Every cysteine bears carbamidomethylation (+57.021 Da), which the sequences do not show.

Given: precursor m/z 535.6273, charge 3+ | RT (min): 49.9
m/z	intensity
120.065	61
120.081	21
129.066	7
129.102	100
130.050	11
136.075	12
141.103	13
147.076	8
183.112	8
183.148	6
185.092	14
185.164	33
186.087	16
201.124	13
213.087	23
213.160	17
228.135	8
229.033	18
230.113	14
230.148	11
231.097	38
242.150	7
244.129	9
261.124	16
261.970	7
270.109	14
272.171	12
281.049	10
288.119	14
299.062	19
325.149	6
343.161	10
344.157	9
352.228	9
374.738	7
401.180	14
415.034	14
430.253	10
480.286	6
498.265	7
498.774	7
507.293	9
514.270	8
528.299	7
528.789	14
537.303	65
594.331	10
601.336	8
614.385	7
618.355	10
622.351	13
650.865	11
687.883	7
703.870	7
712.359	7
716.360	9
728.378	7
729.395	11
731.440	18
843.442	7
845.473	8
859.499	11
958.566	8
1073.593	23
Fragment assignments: 120.065: y1 | 136.075: immonium Y | 186.087: internal GQ | 228.135: internal QV | 230.113: y2-18 | 230.148: b2 | 231.097: y2-17 | 242.150: internal IQ | 261.124: internal PY | 288.119: y3-17 | 343.161: internal QVD | 344.157: y4-18 | 401.180: y5-18 | 430.253: b7^2+ | 528.299: b9-18^2+ | 528.789: b9-17^2+ | 537.303: b9^2+ | 601.336: b5-17 | 618.355: b5 | 622.351: b11^2+ | 650.865: b12^2+ | 716.360: internal PYIQVD | 731.440: b6 | 859.499: b7 | 958.566: b8 | 1073.593: b9
Call: KTKPYIQVDIGGGQT
Certainty: near certain, 99%
PTMs: none
Chemical formula: C71H117N19O23
Theoretical neutral mass: 1603.8570 Da
Intensity explained: 46%
Bond coverage: 9 of 14
Organism: Homo sapiens
Precursor neutral mass: 1603.860 Da
Order not shown by the fragments: K1-T2, K3-Y5, I10-G11, G13-Q14

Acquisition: Origin (species): Homo sapiens. Conditions of this sample: material: frontal cortex; clinical group: Alzheimer's disease. Proteolysis: Lys-N. The fragmentation method was HCD, and the measurements were made on Orbitrap Eclipse.